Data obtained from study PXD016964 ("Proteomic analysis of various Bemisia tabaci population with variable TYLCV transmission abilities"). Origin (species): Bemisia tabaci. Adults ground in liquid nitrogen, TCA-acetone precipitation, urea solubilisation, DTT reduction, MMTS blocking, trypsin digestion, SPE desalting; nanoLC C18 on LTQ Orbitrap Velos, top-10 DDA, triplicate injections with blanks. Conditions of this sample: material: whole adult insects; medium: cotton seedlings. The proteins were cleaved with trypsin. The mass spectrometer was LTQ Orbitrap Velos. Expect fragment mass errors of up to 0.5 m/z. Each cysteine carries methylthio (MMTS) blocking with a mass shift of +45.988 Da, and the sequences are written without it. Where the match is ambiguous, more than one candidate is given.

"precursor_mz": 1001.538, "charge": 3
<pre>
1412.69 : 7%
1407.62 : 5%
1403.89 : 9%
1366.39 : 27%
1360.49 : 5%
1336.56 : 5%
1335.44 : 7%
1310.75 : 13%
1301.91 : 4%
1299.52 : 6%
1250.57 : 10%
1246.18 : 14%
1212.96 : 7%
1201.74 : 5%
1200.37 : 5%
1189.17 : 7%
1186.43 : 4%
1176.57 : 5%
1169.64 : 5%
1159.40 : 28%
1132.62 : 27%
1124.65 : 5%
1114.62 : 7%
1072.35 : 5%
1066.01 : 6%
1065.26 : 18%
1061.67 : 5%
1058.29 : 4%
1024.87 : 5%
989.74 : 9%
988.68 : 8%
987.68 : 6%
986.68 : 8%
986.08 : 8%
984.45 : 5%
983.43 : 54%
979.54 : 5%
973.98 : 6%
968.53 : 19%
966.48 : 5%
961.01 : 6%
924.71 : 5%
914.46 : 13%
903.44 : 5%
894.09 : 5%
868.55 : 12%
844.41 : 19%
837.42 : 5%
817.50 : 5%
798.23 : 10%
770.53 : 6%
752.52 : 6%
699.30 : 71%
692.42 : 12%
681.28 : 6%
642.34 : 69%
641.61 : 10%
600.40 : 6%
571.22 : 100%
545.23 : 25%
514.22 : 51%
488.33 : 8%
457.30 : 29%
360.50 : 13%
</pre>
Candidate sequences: {"VPSVENISQEAIRPIVENIAQDTVQPR": "99%"}
PTMs: none; Calculated monoisotopic mass: 3001.5833 Da; Share of listed intensity explained: 37%; Protein: Drebrin-like protein (BEMITA_LOCUS14148, A0A9P0FAY7); Location: 222-248; Order not shown by the fragments: S8-I12, R13-I15, V16-E17, A20-D22, T23-Q25, P26-R27
Ion assignments: y9++ = 514.22 | y10++ = 571.22 | y5 = 600.40 | b15++ = 817.50 | y15++ = 868.55 | y8 = 914.46 | y26+++ = 968.53 | b18-H2O++ = 979.54 | b18++ = 988.68 | y20++ = 1132.62 | y21++ = 1189.17 | y22++ = 1246.18 | b12-NH3 = 1250.57 | y23++ = 1310.75 | y24++ = 1360.49 | b25++ = 1366.39 | y25++ = 1403.89